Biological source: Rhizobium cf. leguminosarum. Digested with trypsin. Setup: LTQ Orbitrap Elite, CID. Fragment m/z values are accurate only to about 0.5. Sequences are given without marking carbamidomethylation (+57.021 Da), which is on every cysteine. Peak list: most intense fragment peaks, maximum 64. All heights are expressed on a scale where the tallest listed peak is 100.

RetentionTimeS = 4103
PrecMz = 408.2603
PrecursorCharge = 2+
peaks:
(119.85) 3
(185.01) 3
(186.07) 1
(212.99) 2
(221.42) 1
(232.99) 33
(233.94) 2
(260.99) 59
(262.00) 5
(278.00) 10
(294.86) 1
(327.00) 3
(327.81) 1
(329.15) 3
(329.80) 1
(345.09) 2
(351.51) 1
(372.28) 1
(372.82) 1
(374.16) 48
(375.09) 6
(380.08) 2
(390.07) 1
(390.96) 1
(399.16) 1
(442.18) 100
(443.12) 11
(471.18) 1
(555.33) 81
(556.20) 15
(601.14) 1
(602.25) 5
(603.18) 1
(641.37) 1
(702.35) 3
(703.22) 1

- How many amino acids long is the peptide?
  The peptide is 7 residues long.

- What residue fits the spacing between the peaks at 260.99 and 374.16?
  Between the peaks lies a gap of 113.17, matching leucine or isoleucine (L/I), for which the residue mass is 113.08.

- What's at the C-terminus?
  Arginine (R)

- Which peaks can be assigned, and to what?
  y4 (442.18); y5 +L (555.33); y5++ (278.00); y6 +F (702.35); b2 +LF (260.99); b3 +L (374.16); y3-H2O (327.00); a2 (232.99); b3 isotope (375.09); y4 isotope (443.12); y5 isotope (556.20); y6 isotope (703.22)

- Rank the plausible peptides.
  LFLPGLR
Reliability: very high, 99%
Could also be: none in contention

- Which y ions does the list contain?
  y4, y5 and y6.

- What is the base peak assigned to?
  It is y4 at m/z 442.18: the last 4 residues (PGLR), charge 1+.

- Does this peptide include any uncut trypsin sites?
  The peptide contains none.

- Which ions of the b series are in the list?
  b2 and b3.